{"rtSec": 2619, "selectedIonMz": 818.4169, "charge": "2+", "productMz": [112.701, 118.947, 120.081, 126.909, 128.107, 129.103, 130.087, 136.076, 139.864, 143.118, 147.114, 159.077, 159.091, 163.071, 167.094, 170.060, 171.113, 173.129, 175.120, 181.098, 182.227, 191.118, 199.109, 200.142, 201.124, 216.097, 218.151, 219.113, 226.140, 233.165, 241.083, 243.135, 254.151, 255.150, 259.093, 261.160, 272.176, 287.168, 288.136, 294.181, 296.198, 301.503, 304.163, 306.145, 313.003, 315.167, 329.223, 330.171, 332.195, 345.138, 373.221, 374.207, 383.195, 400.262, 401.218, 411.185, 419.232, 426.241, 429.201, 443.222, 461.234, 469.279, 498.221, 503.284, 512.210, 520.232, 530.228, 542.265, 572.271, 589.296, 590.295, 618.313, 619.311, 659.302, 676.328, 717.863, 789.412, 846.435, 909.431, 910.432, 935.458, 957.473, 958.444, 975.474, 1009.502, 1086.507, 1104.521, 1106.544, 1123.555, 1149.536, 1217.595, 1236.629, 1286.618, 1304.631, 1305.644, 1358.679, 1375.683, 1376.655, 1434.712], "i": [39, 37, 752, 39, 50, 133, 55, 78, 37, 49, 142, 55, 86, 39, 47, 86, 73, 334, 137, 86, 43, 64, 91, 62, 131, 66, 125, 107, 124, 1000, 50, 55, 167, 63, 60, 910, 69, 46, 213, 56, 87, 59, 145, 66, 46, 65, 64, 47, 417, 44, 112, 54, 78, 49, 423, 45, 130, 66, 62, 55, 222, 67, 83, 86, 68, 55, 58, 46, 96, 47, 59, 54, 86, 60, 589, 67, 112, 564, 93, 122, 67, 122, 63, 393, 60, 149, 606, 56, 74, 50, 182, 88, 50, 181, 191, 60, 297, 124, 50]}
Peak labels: 120.08 -> imm F | 129.10 -> y1-18 | 130.09 -> y1-17 | 143.12 -> internal GI-28 | 147.11 -> y1 | 159.08 -> internal AS | 171.11 -> internal GI | 191.12 -> internal FA-28 | 200.14 -> y2-18 | 201.12 -> y2-17 | 216.10 -> internal SQ | 218.15 -> y2 | 219.11 -> internal FA | 233.17 -> a2 | 241.08 -> internal EE-18 | 243.14 -> internal IE | 259.09 -> internal EE | 261.16 -> b2 | 288.14 -> internal FAS-18 | 306.15 -> internal FAS | 315.17 -> y3-17 | 332.20 -> b3 | 401.22 -> b4-18 | 419.23 -> b4 | 429.20 -> internal IEEG | 443.22 -> y4-18 | 461.23 -> y4 | 572.27 -> y5-17 | 589.30 -> y5 | 659.30 -> y6-17 | 676.33 -> y6 | 789.41 -> y7 | 846.44 -> y8 | 957.47 -> y9-18 | 958.44 -> y9-17 | 975.47 -> y9 | 1086.51 -> y10-18 | 1104.52 -> y10 | 1217.60 -> y11 | 1286.62 -> b12-18 | 1304.63 -> b12 | 1305.64 -> b12 13C | 1375.68 -> y13
Peptide: IFASIEEGISQENAK - 0.99
Mods: none | Elemental formula: C71H114N18O26 | Calculated mass: 1634.8152 Da | Bonds covered: 13 of 14 | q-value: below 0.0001 | From protein: Nucleotide-binding protein OGH68_21505 (OGH68_21505, A0ABY6I9V0) | Location: 93-107 | Neutral mass: 1634.819 Da | Residues whose order the peaks leave open: I1-F2

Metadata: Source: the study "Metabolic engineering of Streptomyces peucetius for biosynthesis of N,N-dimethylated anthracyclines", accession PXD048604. Sample organism: Streptomyces peucetius subsp. caesius. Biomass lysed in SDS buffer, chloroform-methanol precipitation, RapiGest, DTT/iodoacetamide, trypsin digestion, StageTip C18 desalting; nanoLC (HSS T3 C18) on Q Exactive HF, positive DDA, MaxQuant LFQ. Proteins were proteolysed with trypsin. These are HCD spectra acquired on Q Exactive HF.